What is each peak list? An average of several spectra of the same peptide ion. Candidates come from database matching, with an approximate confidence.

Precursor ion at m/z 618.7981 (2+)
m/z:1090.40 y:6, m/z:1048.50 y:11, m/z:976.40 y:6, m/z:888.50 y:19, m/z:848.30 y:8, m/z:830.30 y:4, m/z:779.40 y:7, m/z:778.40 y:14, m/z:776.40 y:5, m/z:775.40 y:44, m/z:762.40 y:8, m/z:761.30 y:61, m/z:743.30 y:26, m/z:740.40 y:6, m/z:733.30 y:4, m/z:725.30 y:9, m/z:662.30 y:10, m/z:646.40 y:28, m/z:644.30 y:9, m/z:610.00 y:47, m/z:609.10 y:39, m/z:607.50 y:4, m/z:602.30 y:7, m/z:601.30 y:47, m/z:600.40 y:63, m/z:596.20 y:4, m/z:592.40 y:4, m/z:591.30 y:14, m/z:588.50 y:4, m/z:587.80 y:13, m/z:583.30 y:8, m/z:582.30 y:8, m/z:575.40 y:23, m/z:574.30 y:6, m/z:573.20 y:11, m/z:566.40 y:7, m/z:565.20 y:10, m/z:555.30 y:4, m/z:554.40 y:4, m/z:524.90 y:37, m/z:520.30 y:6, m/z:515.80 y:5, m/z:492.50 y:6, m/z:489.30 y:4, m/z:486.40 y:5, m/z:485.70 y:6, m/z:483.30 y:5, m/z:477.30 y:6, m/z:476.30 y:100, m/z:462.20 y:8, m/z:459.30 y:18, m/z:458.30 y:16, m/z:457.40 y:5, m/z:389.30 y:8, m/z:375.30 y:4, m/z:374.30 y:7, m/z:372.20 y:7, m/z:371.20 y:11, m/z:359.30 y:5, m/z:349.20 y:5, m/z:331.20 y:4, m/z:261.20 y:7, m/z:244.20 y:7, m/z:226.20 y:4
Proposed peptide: TSC[Carbamidomethyl]IEAVSQNK [confident]
Mods: carbamidomethylation on C3
Elemental formula: C49H85N15O20S
Bond coverage: 9 of 10
Peak identities: y2-NH3 (244.20) | y2 (261.20) | b3-H2O (331.20) | b3 (349.20) | y3-H2O (371.20) | y3 (389.30) | y4-H2O (458.30) | y4-NH3 (459.30) | b4 (462.20) | y4 (476.30) | y4 iso1 (477.30) | y9++ (524.90) | b5-H2O (573.20) | y5 (575.40) | b5 (591.30) | b5 iso1 (592.40) | precursor-H2O++ (610.00) | b6-H2O (644.30) | y6 (646.40) | b6 (662.30) | b7-H2O (743.30) | b7 (761.30) | b7 iso1 (762.40) | y7 (775.40) | y7 iso1 (776.40) | b8 (848.30) | y8 (888.50) | b9 (976.40) | y9 (1048.50) | b10 (1090.40)

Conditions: Organism(s): Rattus norvegicus. Ions fragmented via CID. MS2 resolution: low (0.5 m/z tolerance).